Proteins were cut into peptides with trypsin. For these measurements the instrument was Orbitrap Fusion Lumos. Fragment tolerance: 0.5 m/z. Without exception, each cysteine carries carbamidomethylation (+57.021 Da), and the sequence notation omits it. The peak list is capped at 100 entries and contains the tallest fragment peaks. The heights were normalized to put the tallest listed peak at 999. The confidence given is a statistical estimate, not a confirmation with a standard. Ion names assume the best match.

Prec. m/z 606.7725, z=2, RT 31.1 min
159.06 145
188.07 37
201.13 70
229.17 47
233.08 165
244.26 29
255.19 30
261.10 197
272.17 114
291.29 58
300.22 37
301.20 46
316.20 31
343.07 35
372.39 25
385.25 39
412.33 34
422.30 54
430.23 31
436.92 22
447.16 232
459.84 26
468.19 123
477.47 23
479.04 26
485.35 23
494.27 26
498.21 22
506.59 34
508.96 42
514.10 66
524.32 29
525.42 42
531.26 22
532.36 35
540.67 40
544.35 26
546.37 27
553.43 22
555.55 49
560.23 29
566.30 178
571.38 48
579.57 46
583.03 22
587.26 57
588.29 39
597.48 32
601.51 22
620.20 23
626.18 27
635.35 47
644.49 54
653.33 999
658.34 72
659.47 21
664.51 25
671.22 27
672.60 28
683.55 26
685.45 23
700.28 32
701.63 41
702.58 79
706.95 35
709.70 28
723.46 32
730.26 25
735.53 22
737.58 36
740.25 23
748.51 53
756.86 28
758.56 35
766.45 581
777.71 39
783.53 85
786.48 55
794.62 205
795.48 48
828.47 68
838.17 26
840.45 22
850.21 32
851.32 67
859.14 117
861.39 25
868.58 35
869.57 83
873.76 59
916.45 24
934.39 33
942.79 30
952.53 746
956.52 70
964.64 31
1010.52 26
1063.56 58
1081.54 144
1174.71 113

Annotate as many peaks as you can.
ion	m/z
y3 +GSK	291.29
y4 +M	422.30
y6 +GS	566.30
y7 +S	653.33
y8 +I	766.45
y9 +W	952.53
y10 +E	1081.54
b2 +ME	261.10
b3 +W	447.16
b4 +I	560.23
y7-H2O	635.35
y10-H2O	1063.56
a2	233.08
W immonium	159.06

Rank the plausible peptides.
MEWISGSMGSK (confidence 99%)

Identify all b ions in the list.
b2, b3 and b4.